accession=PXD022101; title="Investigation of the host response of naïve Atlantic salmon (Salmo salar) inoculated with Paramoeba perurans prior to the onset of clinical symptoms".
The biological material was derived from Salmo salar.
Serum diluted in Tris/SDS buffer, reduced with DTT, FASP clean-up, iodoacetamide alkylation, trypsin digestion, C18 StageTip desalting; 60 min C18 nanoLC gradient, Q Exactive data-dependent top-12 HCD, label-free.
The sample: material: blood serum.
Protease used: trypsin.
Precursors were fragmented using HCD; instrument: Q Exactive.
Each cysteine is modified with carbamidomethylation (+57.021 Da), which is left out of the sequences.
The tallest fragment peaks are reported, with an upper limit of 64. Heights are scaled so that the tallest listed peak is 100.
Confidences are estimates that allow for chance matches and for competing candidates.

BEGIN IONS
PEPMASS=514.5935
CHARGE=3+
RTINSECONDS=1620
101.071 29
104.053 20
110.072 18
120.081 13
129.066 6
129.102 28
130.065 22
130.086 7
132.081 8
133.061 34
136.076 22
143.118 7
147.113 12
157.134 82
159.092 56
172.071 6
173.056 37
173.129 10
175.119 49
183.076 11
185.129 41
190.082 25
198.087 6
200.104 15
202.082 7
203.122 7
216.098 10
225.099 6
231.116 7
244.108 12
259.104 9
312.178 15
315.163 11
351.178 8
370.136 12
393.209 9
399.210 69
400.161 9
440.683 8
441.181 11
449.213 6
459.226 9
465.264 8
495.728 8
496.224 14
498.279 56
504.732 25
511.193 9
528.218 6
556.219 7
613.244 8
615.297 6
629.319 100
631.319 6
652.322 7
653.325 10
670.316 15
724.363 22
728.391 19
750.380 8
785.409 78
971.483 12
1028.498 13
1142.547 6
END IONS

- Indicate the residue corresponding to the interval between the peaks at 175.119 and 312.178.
  The step is 137.059; histidine (H) has residue mass 137.059 and matches it.

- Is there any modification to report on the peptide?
  None to report.

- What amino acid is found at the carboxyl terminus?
  R, that is, arginine.

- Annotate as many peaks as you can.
  175.12 y1, 312.18 y2, 399.21 y3, 498.28 y4, 629.32 y5, 315.16 y5++, 728.39 y6, 785.41 y7, 393.21 y7++, 971.48 y8, 1142.55 y10, 615.30 y11++, 185.13 b2, 670.32 y12-H2O++, 157.13 a2, 172.07 int NG, 198.09 int QS-H2O, 200.10 int AQ, 202.08 int SN, 203.12 int VM-CO, 216.10 int QS, 225.10 int SH, 231.12 int VM, 244.11 int GW, 259.10 int SNG, 101.07 immonium Q, 104.05 immonium M, 110.07 immonium H, 159.09 immonium W

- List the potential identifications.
  #1 LAQSNGWGVMVSHR (0.99)

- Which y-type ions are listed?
  y1, y2, y3, y4, y5, y6, y7, y8, y10 and y11.

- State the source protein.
  Beta-enolase (ENO3, B5DGQ7), residues 359 to 372; it is shared, with other genes numbering 2.

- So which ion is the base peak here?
  The ion at m/z 629.319 is y5, corresponding to the last 5 residues (MVSHR), charge 1+.

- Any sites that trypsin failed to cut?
  Missed sites: 0.